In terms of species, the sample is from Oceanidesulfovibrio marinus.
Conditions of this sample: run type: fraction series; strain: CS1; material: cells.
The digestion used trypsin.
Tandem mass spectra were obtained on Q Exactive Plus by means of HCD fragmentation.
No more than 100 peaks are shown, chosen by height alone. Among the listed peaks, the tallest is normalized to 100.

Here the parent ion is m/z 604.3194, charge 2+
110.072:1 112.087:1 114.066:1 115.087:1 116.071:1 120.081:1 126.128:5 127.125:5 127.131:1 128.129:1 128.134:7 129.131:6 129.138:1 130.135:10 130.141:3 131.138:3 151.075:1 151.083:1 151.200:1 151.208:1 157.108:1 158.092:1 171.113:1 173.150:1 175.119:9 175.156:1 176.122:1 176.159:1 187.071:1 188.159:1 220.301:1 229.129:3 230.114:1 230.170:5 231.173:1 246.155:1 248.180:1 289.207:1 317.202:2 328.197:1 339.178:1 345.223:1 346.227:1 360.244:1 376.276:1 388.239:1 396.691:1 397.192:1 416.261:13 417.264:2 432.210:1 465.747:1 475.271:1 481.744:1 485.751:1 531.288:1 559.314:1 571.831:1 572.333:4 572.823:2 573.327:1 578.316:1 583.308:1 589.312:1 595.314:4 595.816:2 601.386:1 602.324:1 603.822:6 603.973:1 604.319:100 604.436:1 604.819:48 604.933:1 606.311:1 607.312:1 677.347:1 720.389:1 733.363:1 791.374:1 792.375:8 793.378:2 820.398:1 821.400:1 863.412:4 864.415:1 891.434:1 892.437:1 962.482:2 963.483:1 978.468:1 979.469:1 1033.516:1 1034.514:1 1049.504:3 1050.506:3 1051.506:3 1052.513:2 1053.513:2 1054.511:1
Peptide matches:
1) [+229.1629]-SASMADAVAR - 99%
PTMs: a TMT 6/10/11-plex tag on the N-terminus | Monoisotopic mass: 1206.6230 Da | Precursor mass error: +1.1 ppm | Source protein: Glycine betaine/L-proline ABC transporter substrate-binding protein ProX (proX, A0A6P1ZF96) | Position in protein: 191-200 | Taxon: Oceanidesulfovibrio marinus | Peptide ends: one end was not made by the enzyme | Order not fixed by the main ion series: none
Assigned peaks:
- y1, 175.119
- y2, 246.155
- y3, 345.223
- y4, 416.261
- y5, 531.288
- y6, 602.324
- y7, 733.363
- y8, 820.398
- y9, 891.434
- b1, 317.202
- b2, 388.239
- b3, 475.271
- b4, 606.311
- b5, 677.347
- b6, 792.375
- b7, 863.412
- b8, 962.482
- b9, 1033.516
- y1-H2O, 157.108
- y1-NH3, 158.092
- y2-NH3, 229.129
- y3-NH3, 328.197
- a1, 289.207
- a2, 360.244
- a4, 578.316
- p-H2O++, 595.314
- p++, 604.319
- internal AV, 171.113
- internal AD, 187.071
- R-NH3 immonium, 112.087
- cleaved tag, 230.170
- reporter, 126.128
- reporter, 127.125
- reporter, 127.131
- reporter, 128.129
- reporter, 128.134
- reporter, 129.131
- reporter, 129.138
- reporter, 130.135
- reporter, 130.141
- reporter, 131.138
- y1 iso1, 176.122
- cleaved tag iso1, 231.173
- y4 iso1, 417.264
- p-H2O++ iso1, 595.816
- p++ iso1, 604.819
- b4 iso1, 607.312
- b6 iso1, 793.378
- y8 iso1, 821.400
- b7 iso1, 864.415
- y9 iso1, 892.437
- b8 iso1, 963.483
- b9 iso1, 1034.514